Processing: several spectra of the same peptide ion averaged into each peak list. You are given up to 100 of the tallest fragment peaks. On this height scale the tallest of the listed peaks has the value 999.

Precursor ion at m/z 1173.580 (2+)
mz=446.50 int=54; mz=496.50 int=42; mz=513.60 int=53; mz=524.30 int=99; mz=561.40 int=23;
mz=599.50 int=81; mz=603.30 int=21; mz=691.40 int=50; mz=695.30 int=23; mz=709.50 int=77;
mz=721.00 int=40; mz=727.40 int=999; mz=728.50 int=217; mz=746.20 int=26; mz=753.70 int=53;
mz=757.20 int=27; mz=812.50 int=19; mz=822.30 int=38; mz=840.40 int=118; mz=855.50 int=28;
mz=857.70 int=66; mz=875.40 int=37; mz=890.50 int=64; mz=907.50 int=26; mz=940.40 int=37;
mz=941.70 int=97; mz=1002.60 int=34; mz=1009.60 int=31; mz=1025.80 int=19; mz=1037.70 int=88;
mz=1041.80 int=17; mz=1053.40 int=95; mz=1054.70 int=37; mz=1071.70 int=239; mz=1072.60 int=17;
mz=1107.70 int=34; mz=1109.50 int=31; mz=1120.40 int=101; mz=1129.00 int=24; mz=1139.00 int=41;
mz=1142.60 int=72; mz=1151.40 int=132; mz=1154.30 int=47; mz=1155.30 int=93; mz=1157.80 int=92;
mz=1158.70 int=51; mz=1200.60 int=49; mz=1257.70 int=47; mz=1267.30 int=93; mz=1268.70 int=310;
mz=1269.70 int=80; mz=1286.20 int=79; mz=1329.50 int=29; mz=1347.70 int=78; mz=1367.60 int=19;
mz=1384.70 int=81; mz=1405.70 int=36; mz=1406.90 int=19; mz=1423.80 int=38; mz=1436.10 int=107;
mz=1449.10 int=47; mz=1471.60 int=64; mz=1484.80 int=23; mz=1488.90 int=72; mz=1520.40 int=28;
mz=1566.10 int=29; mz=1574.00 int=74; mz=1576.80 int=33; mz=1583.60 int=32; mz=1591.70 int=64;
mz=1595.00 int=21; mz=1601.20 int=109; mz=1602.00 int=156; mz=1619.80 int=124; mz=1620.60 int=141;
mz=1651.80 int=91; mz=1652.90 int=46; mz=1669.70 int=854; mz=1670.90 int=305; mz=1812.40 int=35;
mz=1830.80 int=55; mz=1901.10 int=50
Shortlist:
1. C[+39.9949]EFEKPTSVQSETIPLALEGK | near certain, 99%
PTMs: cyclised carbamidomethylation on C1; Monoisotopic mass: 2345.1461 Da; Share of listed intensity explained: 48%; Bond coverage: 8 of 20; Protein match: ATP-dependent RNA helicase dbp9 (dbp9, O60080)
Explained peaks: 727.40 = y7; 840.40 = y8; 941.70 = y9; 1157.80 = y11; 1384.70 = y13; 1669.70 = y16; 1037.70 = y19^2; 875.40 = b7; 1405.70 = b12; 1619.80 = b14; 709.50 = y7-H2O; 1268.70 = y12-NH3; 1651.80 = y16-H2O; 757.20 = b6-NH3; 746.20 = a6; 1591.70 = a14; 728.50 = y7 13C; 1158.70 = y11 13C; 1269.70 = y12-NH3 13C

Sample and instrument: Sample origin: Schizosaccharomyces pombe. These are CID spectra. Fragment m/z values are accurate only to about 0.5.